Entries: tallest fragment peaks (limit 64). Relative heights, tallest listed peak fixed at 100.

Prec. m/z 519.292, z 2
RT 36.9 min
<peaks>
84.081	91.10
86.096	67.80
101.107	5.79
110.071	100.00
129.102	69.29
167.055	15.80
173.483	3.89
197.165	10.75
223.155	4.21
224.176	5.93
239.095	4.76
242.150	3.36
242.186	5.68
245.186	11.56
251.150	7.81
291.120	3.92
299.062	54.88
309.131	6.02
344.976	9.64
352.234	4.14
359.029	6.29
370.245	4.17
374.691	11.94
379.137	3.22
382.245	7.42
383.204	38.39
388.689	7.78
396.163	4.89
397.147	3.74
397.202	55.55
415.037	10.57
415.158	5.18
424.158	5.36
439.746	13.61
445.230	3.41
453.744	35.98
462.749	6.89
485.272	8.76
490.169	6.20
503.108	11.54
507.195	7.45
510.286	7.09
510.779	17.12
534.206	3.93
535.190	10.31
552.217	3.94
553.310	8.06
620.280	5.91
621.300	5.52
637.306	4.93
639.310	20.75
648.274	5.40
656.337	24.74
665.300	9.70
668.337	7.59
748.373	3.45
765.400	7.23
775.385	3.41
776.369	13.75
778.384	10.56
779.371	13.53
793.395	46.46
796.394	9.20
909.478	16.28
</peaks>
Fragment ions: 245.186 is y2, 382.245 is y3, 553.310 is y5, 668.337 is y6, 796.394 is y7, 909.478 is y8, 242.186 is b2, 370.245 is b3, 485.272 is b4, 656.337 is b6, 793.395 is b7, 397.202 is b7^2, 453.744 is b8^2, 778.384 is y7-18, 779.371 is y7-17, 224.176 is b2-18, 352.234 is b3-18, 639.310 is b6-17, 775.385 is b7-18, 776.369 is b7-17, 388.689 is b7-17^2, 445.230 is b8-17^2, 101.107 is a1, 765.400 is a7, 510.286 is precursor-18^2, 510.779 is precursor-17^2, 223.155 is internal HL-28, 242.150 is internal LQ, 251.150 is internal HL, 309.131 is internal GNH, 415.158 is internal QDGN, 424.158 is internal DGNH, 84.081 is immonium K-17, 86.096 is immonium L/I, 110.071 is immonium H
Top candidate: KLQDGNHLL
Chance of being right: 99%
Could also be: n/a
Modifications: none
Chemical formula: C45H76N14O14
Calculated monoisotopic mass: 1036.5665 Da
Explained intensity: 65%
Bonds covered: 7 of 8
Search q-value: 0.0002
Order not shown by the fragments: G5-N6

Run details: The sample was prepared from Homo sapiens. Conditions of this sample: run type: fraction series; strain: SK-N-MC expressing HLA-A*02:01; material: cells; health: Ewing sarcoma; treatment: interferon gamma; dose: 100 IU/mL; time: 24 h; extract: HLA class I peptides (bb7.2 immunoprecipitation); fraction: 6. Note that the peptides were measured with no protease digestion. Fragmentation by HCD; spectra measured on Orbitrap Fusion.